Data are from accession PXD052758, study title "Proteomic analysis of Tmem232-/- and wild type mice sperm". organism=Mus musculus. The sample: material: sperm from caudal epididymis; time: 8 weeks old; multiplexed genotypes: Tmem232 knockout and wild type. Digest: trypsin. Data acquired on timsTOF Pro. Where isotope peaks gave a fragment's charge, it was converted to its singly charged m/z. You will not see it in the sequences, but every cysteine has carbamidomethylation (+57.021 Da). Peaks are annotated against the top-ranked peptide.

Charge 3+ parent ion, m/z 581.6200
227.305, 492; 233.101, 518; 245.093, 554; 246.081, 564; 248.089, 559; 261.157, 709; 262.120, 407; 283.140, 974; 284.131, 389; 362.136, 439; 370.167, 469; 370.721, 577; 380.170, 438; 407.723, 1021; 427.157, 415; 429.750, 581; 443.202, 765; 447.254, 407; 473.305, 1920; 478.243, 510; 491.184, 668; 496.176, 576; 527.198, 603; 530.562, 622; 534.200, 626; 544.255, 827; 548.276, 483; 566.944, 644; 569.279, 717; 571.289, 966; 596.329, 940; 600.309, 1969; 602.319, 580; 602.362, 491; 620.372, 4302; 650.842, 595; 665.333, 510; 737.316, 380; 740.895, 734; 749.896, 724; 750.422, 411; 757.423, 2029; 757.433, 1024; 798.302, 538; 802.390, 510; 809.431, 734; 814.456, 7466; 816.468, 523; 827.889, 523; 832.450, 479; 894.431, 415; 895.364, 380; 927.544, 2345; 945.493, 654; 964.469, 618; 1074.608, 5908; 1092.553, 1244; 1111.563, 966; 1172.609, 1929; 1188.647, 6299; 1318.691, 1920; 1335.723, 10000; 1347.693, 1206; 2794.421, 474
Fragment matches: 261.157 = int(FL), 262.120 = int(FN), 443.202 = int(GHFT), 473.305 = y4, 602.362 = y5-H2O, 620.372 = y5, 740.895 = y12-H2O 2+, 749.896 = y12 2+, 757.433 = y6, 798.302 = b6-H2O, 814.456 = y7, 927.544 = y8, 1074.608 = y9, 1188.647 = y10, 1318.691 = y11-NH3, 1335.723 = y11
Candidate peptides:
#1 EDYFNFLGHFTKPK, probability 99%
PTMs: none; Calculated mass: 1741.8464 Da; Precursor error: -4.7 ppm; Intensity explained: 57%; Cleavages seen: 9 of 13; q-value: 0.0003; Source protein: EF-hand calcium-binding domain-containing protein 6 (Efcab6, Q6P1E8); Location: 948-961; Protein's organism: Mus musculus; Neutral mass: 1741.838 Da; Order not fixed by the main ion series: E1-D2, T11-K14